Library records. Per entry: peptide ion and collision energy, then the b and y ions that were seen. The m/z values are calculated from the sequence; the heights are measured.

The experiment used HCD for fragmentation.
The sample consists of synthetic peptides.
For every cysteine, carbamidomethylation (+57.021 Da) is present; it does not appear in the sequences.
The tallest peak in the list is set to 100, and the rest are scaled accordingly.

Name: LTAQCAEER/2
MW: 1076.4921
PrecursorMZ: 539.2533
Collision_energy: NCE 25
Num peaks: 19
175.119 8 y1
215.139 76 b2
286.176 3 b3
304.162 16 y2
332.640 2 y5 2+
396.669 24 y6 2+
414.235 14 b4
432.187 72 y7 2+
433.204 14 y3
482.711 45 y8 2+
504.241 28 y4
574.265 4 b5
645.302 2 b6
664.272 70 y5
774.345 3 b7
792.331 38 y6
863.368 100 y7
903.388 1 b8
964.415 20 y8

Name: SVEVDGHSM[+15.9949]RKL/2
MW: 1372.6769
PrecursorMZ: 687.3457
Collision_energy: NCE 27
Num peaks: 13
187.108 37 b2
316.150 46 b3
415.219 18 b4
422.727 22 y7 2+
529.774 58 y9 2+
530.246 21 b5
594.296 58 y10 2+
621.798 100 b11 2+
650.365 18 y5
844.446 77 y7
959.473 50 y8
1058.541 22 y9
1187.584 22 y10

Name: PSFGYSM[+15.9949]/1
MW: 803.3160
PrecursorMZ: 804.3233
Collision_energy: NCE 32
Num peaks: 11
166.053 36 y1
185.092 31 b2
253.085 100 y2
332.160 15 b3
389.182 43 b4
416.149 19 y3
473.170 13 y4
552.245 23 b5
620.238 15 y5
639.277 11 b6
707.271 7 y6

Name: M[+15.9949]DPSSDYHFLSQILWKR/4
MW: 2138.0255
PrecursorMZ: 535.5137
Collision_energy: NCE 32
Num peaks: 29
175.119 32 y1
245.150 5 y3 2+
263.070 62 b2
301.692 14 y4 2+
303.214 15 y2
358.234 4 y5 2+
443.259 20 y10 3+
447.154 2 b4
465.780 11 y7 2+
489.293 80 y3
497.614 47 y11 3+
522.322 26 y8 2+
535.956 26 y12 3+
564.967 9 y13 3+
593.977 26 y14 3+
595.856 46 y9 2+
602.377 75 y4
626.328 100 y15 3+
664.385 20 y10 2+
664.671 5 y16 3+
715.461 27 y5
745.917 22 y11 2+
803.430 7 y12 2+
843.520 12 y6
846.946 32 y13 2+
890.462 51 y14 2+
930.552 32 y7
1043.636 15 y8
1190.704 10 y9

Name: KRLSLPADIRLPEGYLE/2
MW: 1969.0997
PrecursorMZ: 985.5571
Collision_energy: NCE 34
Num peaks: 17
148.060 5 y1
261.145 5 y2
285.203 10 b2
398.287 3 b3
485.319 3 b4
575.856 10 b10 2+
598.404 6 b5
707.325 13 y6
745.446 22 b13 2+
766.493 2 b7
820.409 5 y7
855.489 3 b15 2+
881.520 100 b8
912.031 9 b16 2+
921.510 15 y16 2+
1089.594 89 y9
1372.711 12 y12

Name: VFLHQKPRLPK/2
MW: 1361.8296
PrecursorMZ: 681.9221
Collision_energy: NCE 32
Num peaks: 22
147.113 5 y1
244.166 20 y2
247.144 44 b2
357.250 5 y3
360.228 5 b3
433.782 5 y7 2+
497.287 27 b4
502.312 100 y8 2+
503.801 7 b8 2+
513.351 5 y4
558.854 59 y9 2+
560.343 7 b9 2+
610.404 93 y5
625.346 24 b5
632.388 34 y10 2+
738.498 61 y6
753.441 17 b6
866.557 88 y7
1003.616 46 y8
1006.594 5 b8
1116.700 20 y9
1119.679 10 b9

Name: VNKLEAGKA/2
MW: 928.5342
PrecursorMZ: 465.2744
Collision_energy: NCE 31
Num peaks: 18
214.119 38 b2
218.150 20 y2
275.171 27 y3
328.192 2 b6 2+
342.214 8 b3
346.208 47 y4
358.719 31 y7 2+
415.740 68 y8 2+
420.751 9 b8 2+
455.298 22 b4
475.251 58 y5
584.340 13 b5
588.335 100 y6
655.377 8 b6
712.399 11 b7
716.430 90 y7
830.473 51 y8
840.494 3 b8

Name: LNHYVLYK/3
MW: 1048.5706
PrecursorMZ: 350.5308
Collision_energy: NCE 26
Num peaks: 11
147.113 91 y1
212.134 6 y3 2+
310.176 100 y2
365.193 48 b3
411.729 54 y6 2+
423.260 65 y3
468.751 94 y7 2+
522.329 23 y4
528.257 19 b4
627.325 36 b5
685.392 51 y5

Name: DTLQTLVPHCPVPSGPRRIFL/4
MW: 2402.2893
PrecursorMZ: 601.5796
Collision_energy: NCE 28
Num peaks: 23
132.102 8 y1
217.082 34 b2
330.166 5 b3
458.225 4 b4
512.614 18 y13 3+
521.811 3 y9 2+
544.965 100 y14 3+
559.272 4 b5
577.987 28 y15 3+
615.682 15 y16 3+
619.872 27 y11 2+
649.365 77 y17 3+
671.355 1 b18 3+
672.356 4 b6
692.051 53 y18 3+
699.887 16 y12 2+
729.745 32 y19 3+
768.417 7 y13 2+
771.425 3 b7
816.943 81 y14 2+
866.477 7 y15 2+
923.019 5 y16 2+
973.543 5 y17 2+

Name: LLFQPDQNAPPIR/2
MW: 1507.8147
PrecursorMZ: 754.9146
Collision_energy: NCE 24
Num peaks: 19
175.119 5 y1
227.175 19 b2
374.244 10 b3
385.256 3 y3
482.309 29 y4
502.302 17 b4
504.267 17 y9 2+
553.346 5 y5
568.296 9 y10 2+
641.831 14 y11 2+
667.389 3 y6
698.373 2 y12 2+
795.447 4 y7
910.474 3 y8
1007.527 100 y9
1027.521 8 b9
1135.585 9 y10
1282.654 7 y11
1334.710 2 b12

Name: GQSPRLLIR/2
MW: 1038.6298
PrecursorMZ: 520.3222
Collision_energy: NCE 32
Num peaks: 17
175.119 100 y1
186.087 52 b2
273.119 16 b3
288.203 7 y2
376.724 2 b7 2+
384.266 26 y6 2+
401.287 8 y3
427.782 8 y7 2+
433.266 1 b8 2+
491.811 4 y8 2+
514.371 17 y4
526.273 7 b5
639.357 5 b6
752.441 28 b7
767.525 3 y6
854.557 3 y7
865.525 59 b8